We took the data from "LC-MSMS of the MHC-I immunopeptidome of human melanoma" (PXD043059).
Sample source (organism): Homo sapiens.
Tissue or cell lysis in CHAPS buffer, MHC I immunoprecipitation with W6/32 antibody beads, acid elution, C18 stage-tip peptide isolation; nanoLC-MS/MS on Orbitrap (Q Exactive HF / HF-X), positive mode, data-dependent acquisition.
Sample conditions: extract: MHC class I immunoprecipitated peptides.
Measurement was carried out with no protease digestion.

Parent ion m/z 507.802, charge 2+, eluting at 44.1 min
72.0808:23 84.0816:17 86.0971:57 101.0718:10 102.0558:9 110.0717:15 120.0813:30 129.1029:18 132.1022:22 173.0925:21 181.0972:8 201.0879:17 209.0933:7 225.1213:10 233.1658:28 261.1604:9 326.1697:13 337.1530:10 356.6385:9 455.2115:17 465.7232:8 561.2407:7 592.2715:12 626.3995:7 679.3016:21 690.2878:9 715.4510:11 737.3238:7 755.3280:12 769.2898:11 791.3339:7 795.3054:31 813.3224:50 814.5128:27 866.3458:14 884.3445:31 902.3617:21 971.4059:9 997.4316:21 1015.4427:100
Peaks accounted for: y(1)+ 132.1022, y(6)+ 715.4510, y(7)+ 814.5128, b(2)+ 201.0879, a(2)+ 173.0925, immonium V 72.0808, immonium K-NH3 84.0816, immonium L/I 86.0971, immonium E 102.0558
Possible sequences:
1) AEVERLKGL, 90%
Molecular formula: C44H79N13O14
Monoisotopic mass: 1013.5869 Da
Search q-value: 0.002
Protein match: U2 small nuclear ribonucleoprotein A' (SNRPA1, P09661)
Protein positions: 215-223